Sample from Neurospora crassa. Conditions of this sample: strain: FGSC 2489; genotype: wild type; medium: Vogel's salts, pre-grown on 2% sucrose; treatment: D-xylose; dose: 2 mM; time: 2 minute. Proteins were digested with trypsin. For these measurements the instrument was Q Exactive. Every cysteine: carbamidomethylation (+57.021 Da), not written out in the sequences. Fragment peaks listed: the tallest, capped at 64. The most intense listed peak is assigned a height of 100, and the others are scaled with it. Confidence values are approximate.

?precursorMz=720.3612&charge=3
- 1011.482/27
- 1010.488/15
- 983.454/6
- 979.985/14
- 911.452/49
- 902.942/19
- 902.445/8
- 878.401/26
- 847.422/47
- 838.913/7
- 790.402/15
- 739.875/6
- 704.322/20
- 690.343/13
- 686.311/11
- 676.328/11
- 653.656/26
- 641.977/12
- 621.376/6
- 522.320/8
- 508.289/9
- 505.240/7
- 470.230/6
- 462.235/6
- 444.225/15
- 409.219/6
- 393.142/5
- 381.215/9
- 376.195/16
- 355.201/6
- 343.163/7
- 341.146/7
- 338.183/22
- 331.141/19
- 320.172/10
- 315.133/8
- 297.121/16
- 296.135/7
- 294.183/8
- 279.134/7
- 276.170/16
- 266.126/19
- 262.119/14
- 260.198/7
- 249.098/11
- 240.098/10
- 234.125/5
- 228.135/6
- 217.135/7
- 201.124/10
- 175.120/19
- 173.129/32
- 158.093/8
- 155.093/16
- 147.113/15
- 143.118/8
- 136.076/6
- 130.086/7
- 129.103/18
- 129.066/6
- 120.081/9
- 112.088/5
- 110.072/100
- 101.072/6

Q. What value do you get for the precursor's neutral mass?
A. With 1.00728 as the proton mass, (m/z − 1.00728) × 3 = 2158.062 Da.

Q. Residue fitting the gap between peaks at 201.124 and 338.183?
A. Measured gap 137.059 versus residue mass 137.059: a match to histidine (H).

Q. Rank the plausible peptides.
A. TVHQNTVTMLRPFEESGGR
Reliability: almost certain, 99%

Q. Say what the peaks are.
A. immonium H = 110.072, y16^2+ = 911.452, y15^2+ = 847.422, a2 = 173.129, y8 = 878.401, y17^3+ = 653.656, b3 = 338.183, int HQ = 266.126, y1 = 175.120, y16-17^2+ = 902.942, y4 = 376.195, y14^2+ = 790.402, y17^2+ = 979.985, y12^2+ = 690.343, b2 = 201.124, b3-18 = 320.172, immonium F = 120.081, y1-17 = 158.093, y16-18^2+ = 902.445, y15-17^2+ = 838.913, y5 = 505.240, y13^2+ = 739.875, immonium Q = 101.072, immonium R-17 = 112.088